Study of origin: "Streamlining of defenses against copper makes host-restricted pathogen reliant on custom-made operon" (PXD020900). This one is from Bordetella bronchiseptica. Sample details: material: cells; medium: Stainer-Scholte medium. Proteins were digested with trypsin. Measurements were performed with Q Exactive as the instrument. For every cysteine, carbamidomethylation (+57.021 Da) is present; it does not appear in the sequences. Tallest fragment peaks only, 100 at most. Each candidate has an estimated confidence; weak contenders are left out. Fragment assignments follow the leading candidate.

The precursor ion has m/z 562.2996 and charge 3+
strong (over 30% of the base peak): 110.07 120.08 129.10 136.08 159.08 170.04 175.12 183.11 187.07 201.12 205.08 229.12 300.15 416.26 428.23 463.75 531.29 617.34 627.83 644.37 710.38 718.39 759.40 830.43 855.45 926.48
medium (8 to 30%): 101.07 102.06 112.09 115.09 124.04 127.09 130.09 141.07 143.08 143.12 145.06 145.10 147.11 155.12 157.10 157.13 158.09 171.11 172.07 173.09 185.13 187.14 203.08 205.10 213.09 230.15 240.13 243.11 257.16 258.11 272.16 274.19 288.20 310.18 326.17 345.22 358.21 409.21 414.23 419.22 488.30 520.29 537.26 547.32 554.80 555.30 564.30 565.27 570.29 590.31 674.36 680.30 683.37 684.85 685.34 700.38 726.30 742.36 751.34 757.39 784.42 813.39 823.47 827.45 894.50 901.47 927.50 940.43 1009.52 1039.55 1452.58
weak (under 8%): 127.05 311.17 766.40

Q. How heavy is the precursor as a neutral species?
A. The calculation (m/z − 1.00728) × 3 returns 1683.877 Da.

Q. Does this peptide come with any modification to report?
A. No, none.

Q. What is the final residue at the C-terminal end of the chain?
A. Arginine [R].

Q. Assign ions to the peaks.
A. 175.12 [y1 +R] | 274.19 [y2 +V] | 345.22 [y3 +A] | 416.26 [y4 +A] | 531.29 [y5 +D] | 644.37 [y6 +L] | 759.40 [y7 +D] | 830.43 [y8 +A] | 901.47 [y9 +A] | 230.15 [b2 +TK] | 358.21 [b3 +Q] | 570.29 [b5 +PD] | 683.37 [b6 +L] | 784.42 [b7 +T] | 855.45 [b8 +A] | 428.23 [b8++] | 926.48 [b9 +A] | 463.75 [b9++] | 158.09 [y1-NH3] | 257.16 [y2-NH3] | 742.36 [y7-NH3] | 766.40 [b7-H2O] | 419.22 [b8-H2O++] | 258.11 [internal AAD] | 300.15 [internal ADL] | 326.17 [internal PDL] | 101.07 [imm Q] | 112.09 [imm R-NH3]

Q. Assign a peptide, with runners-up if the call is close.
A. TKQPDLTAADLDAAVR
Confidence: 99%

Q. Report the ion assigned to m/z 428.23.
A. m/z: 428.23 | Ion: b8++ | Description: the first 8 residues (TKQPDLTA), charge 2+

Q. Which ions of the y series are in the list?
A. y1, y2, y3, y4, y5, y6, y7, y8 and y9.

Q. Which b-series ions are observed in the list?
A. b2, b3, b5, b6, b7, b8 and b9.